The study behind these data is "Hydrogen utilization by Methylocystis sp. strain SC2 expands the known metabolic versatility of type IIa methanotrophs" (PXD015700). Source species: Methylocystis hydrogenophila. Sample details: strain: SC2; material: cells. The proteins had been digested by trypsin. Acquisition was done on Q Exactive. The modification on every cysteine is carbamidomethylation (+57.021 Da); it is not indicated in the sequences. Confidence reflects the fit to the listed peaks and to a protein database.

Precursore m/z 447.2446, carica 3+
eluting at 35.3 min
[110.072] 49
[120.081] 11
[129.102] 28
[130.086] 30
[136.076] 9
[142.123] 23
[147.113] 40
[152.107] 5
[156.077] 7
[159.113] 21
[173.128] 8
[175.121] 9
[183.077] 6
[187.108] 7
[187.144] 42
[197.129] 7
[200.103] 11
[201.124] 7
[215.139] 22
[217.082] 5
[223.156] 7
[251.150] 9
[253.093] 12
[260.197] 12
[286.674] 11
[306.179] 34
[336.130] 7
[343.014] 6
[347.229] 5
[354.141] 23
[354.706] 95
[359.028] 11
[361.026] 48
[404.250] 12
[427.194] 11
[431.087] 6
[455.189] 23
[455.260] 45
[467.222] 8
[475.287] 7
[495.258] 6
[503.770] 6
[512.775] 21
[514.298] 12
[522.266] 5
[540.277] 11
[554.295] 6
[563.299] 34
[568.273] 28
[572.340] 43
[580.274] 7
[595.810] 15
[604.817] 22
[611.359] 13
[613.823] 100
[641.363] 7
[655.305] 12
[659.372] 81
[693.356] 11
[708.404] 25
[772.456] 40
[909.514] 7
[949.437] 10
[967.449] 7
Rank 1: ITTDHISPAGSIK
Reliability: secure, 99%
Theoretical neutral mass: 1338.7143 Da | Precursor mass error: -1.8 ppm | Backbone bonds with an ion: 12 of 12 | Neutral mass: 1338.712 Da | Residues whose order the peaks leave open: none
Peak labels:
147.113: y1
260.197: y2
347.229: y3
404.250: y4
475.287: y5
572.340: y6
286.674: y6++
659.372: y7
772.456: y8
909.514: y9
455.260: y9++
512.775: y10++
563.299: y11++
613.823: y12++
215.139: b2
568.273: b5
129.102: y1-H2O
130.086: y1-NH3
641.363: y7-H2O
503.770: y10-H2O++
554.295: y11-H2O++
604.817: y12-H2O++
197.129: b2-H2O
187.144: a2
540.277: a5
173.128: internal IS-CO
201.124: internal IS
217.082: internal TD
223.156: internal HI-CO
251.150: internal HI
253.093: internal DH
336.130: internal TDH-H2O
354.141: internal TDH
455.189: internal TTDH
467.222: internal TDHI
110.072: H immonium